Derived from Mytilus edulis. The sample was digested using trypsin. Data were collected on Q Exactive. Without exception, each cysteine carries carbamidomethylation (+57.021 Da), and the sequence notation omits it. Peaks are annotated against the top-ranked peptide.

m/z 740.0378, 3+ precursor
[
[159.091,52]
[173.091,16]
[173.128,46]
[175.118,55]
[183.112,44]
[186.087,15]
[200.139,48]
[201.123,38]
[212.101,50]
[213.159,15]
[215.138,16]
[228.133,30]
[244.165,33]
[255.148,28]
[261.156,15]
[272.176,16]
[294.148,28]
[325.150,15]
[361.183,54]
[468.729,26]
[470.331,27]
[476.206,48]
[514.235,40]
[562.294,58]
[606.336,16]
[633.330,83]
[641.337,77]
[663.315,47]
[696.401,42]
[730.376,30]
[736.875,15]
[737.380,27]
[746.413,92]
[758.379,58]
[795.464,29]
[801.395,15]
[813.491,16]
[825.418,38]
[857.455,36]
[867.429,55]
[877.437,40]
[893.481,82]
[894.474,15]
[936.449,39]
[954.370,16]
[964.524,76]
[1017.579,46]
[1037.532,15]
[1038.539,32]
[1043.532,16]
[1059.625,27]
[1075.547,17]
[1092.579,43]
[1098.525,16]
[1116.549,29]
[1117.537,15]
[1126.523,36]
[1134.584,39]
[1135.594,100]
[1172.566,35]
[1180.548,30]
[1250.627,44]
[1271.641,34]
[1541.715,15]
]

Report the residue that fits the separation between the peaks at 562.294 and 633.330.
The observed gap, 71.036, agrees with the residue mass of alanine (A), 71.037.

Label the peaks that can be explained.
- 175.12: y1 +R
- 562.29: y5
- 633.33: y6 +A
- 746.41: y7 +L
- 893.48: y8 +F
- 964.52: y9 +A
- 1092.58: y10 +Q
- 641.34: b6
- 867.43: b8 +PE
- 514.24: b9^2+ +C
- 1126.52: b10 +V
- 663.32: b12^2+ +QA
- 1075.55: y10-NH3
- 255.15: b5-NH3^2+
- 361.18: b7-NH3^2+

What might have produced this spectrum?
AGLRQDPECVQAFLASVSNR
Posterior probability: 99%